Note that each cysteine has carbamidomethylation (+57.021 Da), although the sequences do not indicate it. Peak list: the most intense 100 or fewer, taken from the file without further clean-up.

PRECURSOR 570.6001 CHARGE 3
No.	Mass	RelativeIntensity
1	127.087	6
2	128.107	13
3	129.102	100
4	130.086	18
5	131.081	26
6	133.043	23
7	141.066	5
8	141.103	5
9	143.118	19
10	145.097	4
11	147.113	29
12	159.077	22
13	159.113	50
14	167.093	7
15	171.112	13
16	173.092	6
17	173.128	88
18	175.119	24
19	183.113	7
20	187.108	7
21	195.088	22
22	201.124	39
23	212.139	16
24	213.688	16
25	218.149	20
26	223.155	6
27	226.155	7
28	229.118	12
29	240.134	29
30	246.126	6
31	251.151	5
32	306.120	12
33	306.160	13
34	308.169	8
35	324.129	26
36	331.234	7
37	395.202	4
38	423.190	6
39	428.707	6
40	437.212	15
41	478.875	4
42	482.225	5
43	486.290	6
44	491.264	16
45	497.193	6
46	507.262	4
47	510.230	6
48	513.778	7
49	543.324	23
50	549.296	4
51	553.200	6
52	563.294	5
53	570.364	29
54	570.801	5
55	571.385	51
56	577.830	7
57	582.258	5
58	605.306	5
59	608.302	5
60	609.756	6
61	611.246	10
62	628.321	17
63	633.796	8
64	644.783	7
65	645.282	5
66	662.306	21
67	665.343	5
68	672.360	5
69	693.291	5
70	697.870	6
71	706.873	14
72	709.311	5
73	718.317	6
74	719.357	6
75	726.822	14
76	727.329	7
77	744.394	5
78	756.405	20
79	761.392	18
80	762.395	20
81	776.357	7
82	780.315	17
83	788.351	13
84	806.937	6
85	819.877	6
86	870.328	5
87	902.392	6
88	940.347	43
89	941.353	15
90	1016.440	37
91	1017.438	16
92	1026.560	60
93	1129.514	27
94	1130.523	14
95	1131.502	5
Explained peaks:
| m/z | ion |
|---|---|
| 147.113 | y1 |
| 218.149 | y2 |
| 331.234 | y3 |
| 491.264 | y4 |
| 628.321 | y5 |
| 788.351 | y6 |
| 902.392 | y7 |
| 1016.440 | y8 |
| 1129.514 | y9 |
| 633.796 | y10++ |
| 662.306 | y11++ |
| 726.822 | y12++ |
| 776.357 | y13++ |
| 819.877 | y14++ |
| 159.077 | b2 |
| 129.102 | y1-H2O |
| 130.086 | y1-NH3 |
| 201.124 | y2-NH3 |
| 718.317 | y12-NH3++ |
| 141.066 | b2-H2O |
| 240.134 | b3-H2O |
| 131.081 | a2 |
| 306.120 | int(EGH-H2O) |
| 308.169 | int(GHL) |
| 324.129 | int(EGH) |
| 437.212 | int(EGHL) |
| 133.043 | imm. C(cam) |
| 727.329 | y12++ M+1 |
| 1017.438 | y8 M+1 |
| 1130.523 | y9 M+1 |
Match: ASVEGHLNNCHCLAK, very strong, 99%
Elemental formula: C69H112N24O23S2
Calculated mass: 1708.7774 Da
Precursor mass error: +0.6 ppm
Explained intensity: 42%
Bond coverage: 14 of 14
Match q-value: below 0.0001
Observed mass: 1708.778 Da

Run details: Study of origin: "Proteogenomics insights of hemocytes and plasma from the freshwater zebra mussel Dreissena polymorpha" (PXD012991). The sample is from Dreissena polymorpha. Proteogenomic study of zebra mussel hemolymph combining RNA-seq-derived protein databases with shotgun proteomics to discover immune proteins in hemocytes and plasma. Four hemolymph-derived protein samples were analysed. Cleavage enzyme: trypsin. Note that the instrument was Q Exactive.